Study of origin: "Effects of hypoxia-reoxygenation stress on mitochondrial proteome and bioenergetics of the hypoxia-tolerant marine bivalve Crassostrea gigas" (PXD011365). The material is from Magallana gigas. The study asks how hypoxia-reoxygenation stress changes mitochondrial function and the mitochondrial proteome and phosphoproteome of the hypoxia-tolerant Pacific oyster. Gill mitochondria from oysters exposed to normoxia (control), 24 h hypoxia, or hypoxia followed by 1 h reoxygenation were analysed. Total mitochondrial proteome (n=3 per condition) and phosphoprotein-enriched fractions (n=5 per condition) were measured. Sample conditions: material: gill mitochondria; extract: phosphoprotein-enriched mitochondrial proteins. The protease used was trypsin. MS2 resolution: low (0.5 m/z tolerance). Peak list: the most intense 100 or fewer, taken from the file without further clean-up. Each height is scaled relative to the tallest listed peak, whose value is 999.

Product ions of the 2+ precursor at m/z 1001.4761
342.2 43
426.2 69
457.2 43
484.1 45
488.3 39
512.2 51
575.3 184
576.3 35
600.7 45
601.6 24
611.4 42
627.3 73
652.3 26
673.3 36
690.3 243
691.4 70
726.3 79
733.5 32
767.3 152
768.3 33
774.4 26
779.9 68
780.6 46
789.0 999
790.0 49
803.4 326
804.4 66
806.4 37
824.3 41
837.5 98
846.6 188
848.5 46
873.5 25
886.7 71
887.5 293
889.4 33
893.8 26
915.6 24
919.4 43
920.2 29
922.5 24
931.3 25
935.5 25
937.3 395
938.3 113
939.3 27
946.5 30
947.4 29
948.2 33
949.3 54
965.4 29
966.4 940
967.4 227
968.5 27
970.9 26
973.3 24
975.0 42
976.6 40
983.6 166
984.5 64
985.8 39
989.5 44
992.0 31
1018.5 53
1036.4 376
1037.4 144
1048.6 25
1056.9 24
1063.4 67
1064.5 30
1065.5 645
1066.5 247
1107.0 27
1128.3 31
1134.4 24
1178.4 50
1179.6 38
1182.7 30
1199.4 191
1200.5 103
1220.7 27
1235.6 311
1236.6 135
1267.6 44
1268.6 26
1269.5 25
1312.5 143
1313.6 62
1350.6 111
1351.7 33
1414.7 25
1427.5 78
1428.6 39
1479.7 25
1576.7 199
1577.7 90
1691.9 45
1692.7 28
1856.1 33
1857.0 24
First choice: FYDPEDGIVYLDSNNIK
P(correct): 99%
Other candidates: none close
Modifications: none | Mass error: +0.5 ppm | Observed mass: 2000.938 Da
Annotation: 488.3 y4, 575.3 y5, 690.3 y6, 803.4 y7, 966.4 y8, 1065.5 y9, 1235.6 y11, 1350.6 y12, 1479.7 y13, 1576.7 y14, 789.0 y14 2+, 1691.9 y15, 846.6 y15 2+, 426.2 b3, 767.3 b6, 824.3 b7, 937.3 b8, 1036.4 b9, 1199.4 b10, 1312.5 b11, 1427.5 b12, 673.3 y6-NH3, 949.3 y8-NH3, 837.5 y15-H2O 2+, 1018.5 b9-H2O, 576.3 y5 M+1, 691.4 y6 M+1, 768.3 b6 M+1, 804.4 y7 M+1, 938.3 b8 M+1, 967.4 y8 M+1, 1037.4 b9 M+1, 1066.5 y9 M+1, 1200.5 b10 M+1, 1236.6 y11 M+1, 1313.6 b11 M+1, 1351.7 y12 M+1, 1428.6 b12 M+1, 1577.7 y14 M+1, 1692.7 y15 M+1